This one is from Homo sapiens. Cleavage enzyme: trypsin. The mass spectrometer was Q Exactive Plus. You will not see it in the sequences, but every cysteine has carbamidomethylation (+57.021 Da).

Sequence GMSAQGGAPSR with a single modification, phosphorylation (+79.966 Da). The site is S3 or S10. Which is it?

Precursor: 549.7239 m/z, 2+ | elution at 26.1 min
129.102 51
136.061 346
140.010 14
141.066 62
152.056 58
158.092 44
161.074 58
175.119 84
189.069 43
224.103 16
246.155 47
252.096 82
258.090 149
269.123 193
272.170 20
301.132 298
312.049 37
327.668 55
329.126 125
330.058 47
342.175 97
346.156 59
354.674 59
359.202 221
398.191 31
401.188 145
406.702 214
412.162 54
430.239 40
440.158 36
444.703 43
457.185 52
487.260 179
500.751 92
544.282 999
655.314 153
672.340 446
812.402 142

With the modification at S3, the peptide reads GMS[Phospho]AQGGAPSR. The site that agrees with y3 at 359.202, y6 at 544.282 and y7 at 672.340 is S3 and not S10.

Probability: 0.99
Peak identities: 158.092 -> y1-17, 161.074 -> a2, 175.119 -> y1, 189.069 -> b2, 258.090 -> b3-98, 327.668 -> y7-18^2, 329.126 -> b4-98, 342.175 -> y3-17, 359.202 -> y3, 406.702 -> y9-98^2, 430.239 -> y4, 457.185 -> b5-98, 487.260 -> y5, 544.282 -> y6, 655.314 -> y7-17, 672.340 -> y7, 812.402 -> y9-98